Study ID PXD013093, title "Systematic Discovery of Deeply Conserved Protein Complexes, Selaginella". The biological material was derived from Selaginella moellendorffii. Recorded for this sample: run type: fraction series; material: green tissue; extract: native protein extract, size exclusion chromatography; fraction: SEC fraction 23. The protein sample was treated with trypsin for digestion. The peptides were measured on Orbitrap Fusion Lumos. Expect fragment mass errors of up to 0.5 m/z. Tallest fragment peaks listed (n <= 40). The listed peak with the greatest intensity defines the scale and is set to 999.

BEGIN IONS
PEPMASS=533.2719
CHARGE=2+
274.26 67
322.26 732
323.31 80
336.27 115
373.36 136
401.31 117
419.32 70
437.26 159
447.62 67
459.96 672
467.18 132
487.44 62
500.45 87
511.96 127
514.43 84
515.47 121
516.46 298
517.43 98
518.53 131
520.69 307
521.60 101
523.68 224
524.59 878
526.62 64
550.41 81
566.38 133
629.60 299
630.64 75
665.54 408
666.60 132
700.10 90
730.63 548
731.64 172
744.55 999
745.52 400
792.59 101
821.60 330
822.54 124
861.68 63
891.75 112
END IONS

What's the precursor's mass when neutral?
Using (m/z − 1.00728) × 2, the mass is 1064.529 Da.

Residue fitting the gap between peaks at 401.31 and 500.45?
The distance between the peaks is 99.14, which fits the residue mass of valine (V), 99.07.

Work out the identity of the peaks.
y2 +FR (322.26), y3 +D (437.26), y4 +E (566.38), y5 +V (665.54), y7 +GV (821.60), y8^2 +P (459.96), b4 (401.31), b5 +V (500.45), b6 +E (629.60), b7 +D (744.55), b8 +F (891.75), y3-18 (419.32), a3 (274.26), parent-18^2 (524.59), b6+i (630.64), y5+i (666.60), b7+i (745.52), y7+i (822.54)

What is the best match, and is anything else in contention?
FPGVVEDFR
Assignment confidence: 0.99

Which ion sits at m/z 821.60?
m/z 821.60 is labelled y7, which refers to the last 7 residues (GVVEDFR), charge 1+.

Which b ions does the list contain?
b4, b5, b6, b7 and b8.

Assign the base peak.
m/z 744.55 is due to b7, that is, the first 7 residues (FPGVVED), charge 1+.